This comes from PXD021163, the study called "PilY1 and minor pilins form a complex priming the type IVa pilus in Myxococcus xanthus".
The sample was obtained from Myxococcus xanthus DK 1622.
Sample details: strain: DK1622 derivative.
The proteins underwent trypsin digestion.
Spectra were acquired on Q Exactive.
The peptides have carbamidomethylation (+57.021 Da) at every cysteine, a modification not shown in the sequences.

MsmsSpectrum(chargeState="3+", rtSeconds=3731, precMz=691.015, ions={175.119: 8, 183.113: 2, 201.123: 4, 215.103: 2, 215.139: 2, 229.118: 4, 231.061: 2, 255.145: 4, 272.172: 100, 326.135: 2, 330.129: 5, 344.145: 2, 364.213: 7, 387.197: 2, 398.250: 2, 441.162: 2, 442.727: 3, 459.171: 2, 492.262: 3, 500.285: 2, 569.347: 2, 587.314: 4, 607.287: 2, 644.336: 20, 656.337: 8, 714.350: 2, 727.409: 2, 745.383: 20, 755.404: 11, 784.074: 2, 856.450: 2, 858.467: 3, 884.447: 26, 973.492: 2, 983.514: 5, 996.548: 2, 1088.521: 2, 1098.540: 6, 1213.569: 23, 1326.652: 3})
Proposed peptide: GALREEVEVDDLTGSIDPR
Certainty: almost certain, 99%
Mods: none
Elemental formula: C86H143N25O34
Calculated monoisotopic mass: 2070.0229 Da
Bonds covered: 14 of 18
Order not fixed by the main ion series: G1-R4
Fragment ions: {"175.119": "y1", "183.113": "int. SI-H2O", "201.123": "int. SI", "215.103": "int. VD", "215.139": "int. LT", "229.118": "int. EV", "231.061": "int. DD", "255.145": "y2-NH3", "272.172": "y2", "326.135": "int. EVD-H2O", "330.129": "int. VDD", "344.145": "int. EVD", "387.197": "y3", "398.250": "b4", "442.727": "b8++", "459.171": "int. EVDD", "492.262": "b9++", "500.285": "y4", "587.314": "y5", "607.287": "b11++", "644.336": "y6", "656.337": "b6", "714.350": "b13++", "727.409": "a7", "745.383": "y7", "755.404": "b7", "856.450": "a8", "858.467": "y8", "884.447": "b8", "973.492": "y9", "983.514": "b9", "1088.521": "y10", "1098.540": "b10", "1213.569": "b11", "1326.652": "b12"}